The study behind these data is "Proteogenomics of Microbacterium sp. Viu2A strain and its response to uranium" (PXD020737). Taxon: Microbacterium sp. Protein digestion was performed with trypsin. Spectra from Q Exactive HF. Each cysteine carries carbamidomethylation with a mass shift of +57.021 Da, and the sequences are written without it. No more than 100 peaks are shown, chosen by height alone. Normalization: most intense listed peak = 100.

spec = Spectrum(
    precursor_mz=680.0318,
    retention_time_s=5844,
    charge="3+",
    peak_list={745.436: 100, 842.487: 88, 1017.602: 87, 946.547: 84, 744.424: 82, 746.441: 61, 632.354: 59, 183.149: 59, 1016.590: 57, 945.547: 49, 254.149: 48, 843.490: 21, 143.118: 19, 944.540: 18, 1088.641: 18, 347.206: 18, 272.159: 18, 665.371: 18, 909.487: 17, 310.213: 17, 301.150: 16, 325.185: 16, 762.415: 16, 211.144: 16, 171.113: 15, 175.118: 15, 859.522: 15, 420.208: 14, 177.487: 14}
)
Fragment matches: y1+ = 175.118 | y3+ = 420.208 | y5+ = 632.354 | y6+ = 745.436 | y7+ = 842.487 | b6+ = 762.415 | b7+ = 909.487 | int. PIV = 310.213 | y6+ isotope = 746.441 | y7+ isotope = 843.490
Best hit: LRELYSFEGTPIVINMR
Assignment confidence: highly likely
Modifications: none
Theoretical neutral mass: 2037.0717 Da
Precursor mass error: +0.9 ppm
Explained intensity: 38%
Bonds covered: 7 of 16
Protein: GTPase Der (der, A0A4Y4BCM1)
Location: 483-499
Precursor neutral mass: 2037.074 Da
Order not shown by the fragments: L1-S6, E8-T10, V13-I14, N15-M16